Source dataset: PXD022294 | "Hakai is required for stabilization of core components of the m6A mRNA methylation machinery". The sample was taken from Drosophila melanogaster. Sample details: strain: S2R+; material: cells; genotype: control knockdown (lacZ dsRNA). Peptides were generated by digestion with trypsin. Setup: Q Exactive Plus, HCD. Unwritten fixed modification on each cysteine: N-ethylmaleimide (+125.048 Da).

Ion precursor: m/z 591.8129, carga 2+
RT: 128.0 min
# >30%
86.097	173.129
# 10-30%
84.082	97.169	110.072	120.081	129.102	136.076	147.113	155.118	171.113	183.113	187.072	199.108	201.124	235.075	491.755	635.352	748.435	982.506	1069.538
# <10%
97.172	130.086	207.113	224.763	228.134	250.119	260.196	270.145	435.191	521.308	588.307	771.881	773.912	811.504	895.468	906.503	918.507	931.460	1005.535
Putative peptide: LSSM(+15.99)LNFNLK (confidence 99%)
PTMs: oxidation on M4 | Theoretical neutral mass: 1181.6114 Da | Explained intensity: 70% | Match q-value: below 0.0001 | From protein: Ubiquitin conjugation factor E4 B (Ube4B, Q9VK44) | Position in protein: 1030-1039 | Stretches of unproven order: F7-N8
Identified fragments: 147.113 y1 +K, 260.196 y2 +L, 521.308 y4 +FN, 635.352 y5 +N, 748.435 y6 +L, 895.468 y7 +M(+15.99), 982.506 y8 +S, 491.755 y8(2+), 1069.538 y9 +S, 201.124 b2 +LS, 435.191 b4 +SM(+15.99), 129.102 y1-H2O, 130.086 y1-NH3, 918.507 y8-CH4SO, 1005.535 y9-CH4SO, 183.113 b2-H2O, 270.145 b3-H2O, 173.129 a2, 228.134 internal-LN, 235.075 internal-SM(+15.99), 84.082 immonium K-NH3, 86.097 immonium L/I, 120.081 immonium F